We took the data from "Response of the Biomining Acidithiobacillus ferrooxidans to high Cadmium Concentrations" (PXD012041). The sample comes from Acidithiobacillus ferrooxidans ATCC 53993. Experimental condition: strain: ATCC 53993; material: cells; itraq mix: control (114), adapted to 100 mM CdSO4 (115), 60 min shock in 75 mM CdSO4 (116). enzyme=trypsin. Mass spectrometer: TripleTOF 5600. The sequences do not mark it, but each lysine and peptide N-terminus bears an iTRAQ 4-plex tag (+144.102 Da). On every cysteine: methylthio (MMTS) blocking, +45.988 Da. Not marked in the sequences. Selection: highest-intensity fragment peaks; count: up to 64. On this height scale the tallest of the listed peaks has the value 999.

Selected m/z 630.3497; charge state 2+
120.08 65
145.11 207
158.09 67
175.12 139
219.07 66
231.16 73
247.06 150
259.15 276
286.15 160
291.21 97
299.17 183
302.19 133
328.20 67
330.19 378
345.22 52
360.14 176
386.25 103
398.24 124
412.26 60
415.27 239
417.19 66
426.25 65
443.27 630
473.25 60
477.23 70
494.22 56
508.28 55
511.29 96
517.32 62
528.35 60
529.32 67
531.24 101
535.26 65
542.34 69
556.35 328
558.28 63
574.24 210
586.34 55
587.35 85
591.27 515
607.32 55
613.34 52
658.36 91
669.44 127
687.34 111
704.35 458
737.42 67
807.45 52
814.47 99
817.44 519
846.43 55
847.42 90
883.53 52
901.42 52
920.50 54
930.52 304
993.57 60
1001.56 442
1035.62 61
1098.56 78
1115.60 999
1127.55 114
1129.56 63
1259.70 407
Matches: {"NALILPCLGR": "confident, 99%"}
Chemical formula: C52[13C]3H98N15[15N]O13S2
Calculated monoisotopic mass: 1258.7012 Da
Precursor mass error: -12.9 ppm
Share of listed intensity explained: 58%
Bonds covered: 8 of 9
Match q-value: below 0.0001
Taxon: Acidithiobacillus ferrooxidans
Measured neutral mass: 1258.685 Da
Order not shown by the fragments: L8-G9
Fragment ions: 175.12: y_1 | 345.22: y_3 | 494.22: y_4 | 591.27: y_5 | 704.35: y_6 | 817.44: y_7 | 930.52: y_8 | 1001.56: y_9 | 259.15: b_1 | 330.19: b_2 | 443.27: b_3 | 556.35: b_4 | 669.44: b_5 | 328.20: y_3-NH3 | 574.24: y_5-NH3 | 687.34: y_6-NH3 | 426.25: b_3-NH3 | 302.19: a_2 | 415.27: a_3 | 1259.70: precursor | 247.06: internal PC | 145.11: whole tag